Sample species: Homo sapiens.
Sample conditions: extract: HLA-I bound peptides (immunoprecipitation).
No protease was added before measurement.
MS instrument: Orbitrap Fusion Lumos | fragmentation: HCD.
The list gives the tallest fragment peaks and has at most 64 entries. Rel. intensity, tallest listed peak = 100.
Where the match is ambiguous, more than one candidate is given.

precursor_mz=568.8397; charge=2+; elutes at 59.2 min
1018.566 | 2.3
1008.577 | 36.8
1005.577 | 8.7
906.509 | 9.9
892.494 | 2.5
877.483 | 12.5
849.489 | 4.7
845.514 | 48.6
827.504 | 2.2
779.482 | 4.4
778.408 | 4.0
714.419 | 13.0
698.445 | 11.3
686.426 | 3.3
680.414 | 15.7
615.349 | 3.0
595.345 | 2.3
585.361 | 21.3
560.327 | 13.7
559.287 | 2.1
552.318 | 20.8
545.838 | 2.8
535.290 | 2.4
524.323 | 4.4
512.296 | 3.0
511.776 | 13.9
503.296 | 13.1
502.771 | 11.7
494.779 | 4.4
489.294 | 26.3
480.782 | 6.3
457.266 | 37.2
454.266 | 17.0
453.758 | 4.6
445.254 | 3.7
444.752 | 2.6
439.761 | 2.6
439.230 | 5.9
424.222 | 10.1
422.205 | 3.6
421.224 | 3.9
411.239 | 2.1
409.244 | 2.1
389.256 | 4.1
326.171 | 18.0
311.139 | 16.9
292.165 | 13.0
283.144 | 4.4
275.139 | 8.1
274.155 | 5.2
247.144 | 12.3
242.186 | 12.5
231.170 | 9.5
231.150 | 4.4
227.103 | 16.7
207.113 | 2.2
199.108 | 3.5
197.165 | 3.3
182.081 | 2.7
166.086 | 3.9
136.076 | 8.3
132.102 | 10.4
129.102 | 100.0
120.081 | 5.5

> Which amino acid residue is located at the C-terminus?
Leucine or isoleucine [L/I].

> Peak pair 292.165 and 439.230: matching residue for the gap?
Here the gap is 147.065, a match for phenylalanine (F) with its residue mass of 147.068.

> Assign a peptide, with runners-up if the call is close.
KYFLKPEVL (confidence 0.99)

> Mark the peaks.
120.08 immonium F
132.10 y1
136.08 immonium Y
199.11 int(PE-CO)
227.10 int(PE)
231.17 y2
242.19 int(LK)
274.16 b2-H2O
275.14 b2-NH3
283.14 int(YF-CO)
292.17 b2
311.14 int(YF)
326.17 int(PEV)
389.26 int(FLK)
411.24 a3
421.22 b3-H2O
422.21 b3-NH3
424.22 int(YFL)
439.23 b3
444.75 b7-H2O^2
453.76 b7^2
454.27 int(KPEV)
457.27 y4
494.78 b8-NH3^2
503.30 b8^2
524.32 a4
535.29 b4-NH3
552.32 b4
560.33 prec-NH3^2
585.36 y5
680.41 b5
698.45 y6
827.50 y7-H2O
845.51 y7
906.51 b7
1005.58 b8
1008.58 y8

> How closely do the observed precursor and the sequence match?
Calculated m/z 568.8393 implies an error of +0.6 ppm.

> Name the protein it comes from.
Neutral cholesterol ester hydrolase 1 (NCEH1, Q6PIU2), residues 167 to 175.

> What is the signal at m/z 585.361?
Ion: y5. m/z: 585.361. Corresponds to the last 5 residues (KPEVL), charge 1+.

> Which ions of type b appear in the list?
b2, b3, b4, b5, b7 and b8.